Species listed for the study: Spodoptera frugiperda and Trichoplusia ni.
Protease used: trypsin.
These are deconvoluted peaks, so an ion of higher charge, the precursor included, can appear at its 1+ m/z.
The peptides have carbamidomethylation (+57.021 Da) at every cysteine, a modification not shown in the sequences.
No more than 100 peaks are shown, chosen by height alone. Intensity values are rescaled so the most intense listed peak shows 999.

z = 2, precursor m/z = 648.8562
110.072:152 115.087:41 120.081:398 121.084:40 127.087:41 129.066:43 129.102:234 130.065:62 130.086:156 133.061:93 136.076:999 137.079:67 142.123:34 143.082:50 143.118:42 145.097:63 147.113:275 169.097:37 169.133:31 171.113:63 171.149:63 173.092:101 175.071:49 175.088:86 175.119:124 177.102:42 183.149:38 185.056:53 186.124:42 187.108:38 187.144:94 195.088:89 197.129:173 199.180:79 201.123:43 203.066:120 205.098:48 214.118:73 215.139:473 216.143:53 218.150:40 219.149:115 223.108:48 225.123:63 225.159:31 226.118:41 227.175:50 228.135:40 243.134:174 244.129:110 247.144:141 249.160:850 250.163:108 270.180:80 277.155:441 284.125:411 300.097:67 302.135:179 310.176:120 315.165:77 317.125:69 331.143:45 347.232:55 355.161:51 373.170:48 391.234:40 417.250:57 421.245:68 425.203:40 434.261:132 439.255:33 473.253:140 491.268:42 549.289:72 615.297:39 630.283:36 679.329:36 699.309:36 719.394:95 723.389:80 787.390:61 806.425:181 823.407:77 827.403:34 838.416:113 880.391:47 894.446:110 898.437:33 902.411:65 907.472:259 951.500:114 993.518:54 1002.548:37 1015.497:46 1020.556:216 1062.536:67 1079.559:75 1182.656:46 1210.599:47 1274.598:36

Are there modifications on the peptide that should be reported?
None.

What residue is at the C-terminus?
That is lysine (K).

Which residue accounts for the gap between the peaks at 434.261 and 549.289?
For a gap of 115.028, the match is aspartate (D), with residue mass 115.027.

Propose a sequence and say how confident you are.
YLLTSGLDSSIK (near certain, 99%)

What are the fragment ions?
immonium Y 136.076, a2 249.160, b2 277.155, y1 147.113, y9 907.472, y1-H2O 129.102, y10 1020.556, y8 806.425, y1-NH3 130.086, y4 434.261, a2 M+1 250.163, y7 719.394, y5 549.289, immonium Y M+1 137.079, y3 347.232, SGLD internal 373.170, y10-H2O 1002.548

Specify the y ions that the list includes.
y1, y3, y4, y5, y7, y8, y9 and y10.

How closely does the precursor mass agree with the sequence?
Referenced to the computed m/z of 648.8559, the error is +0.4 ppm.

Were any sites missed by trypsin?
No.

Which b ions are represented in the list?
b2.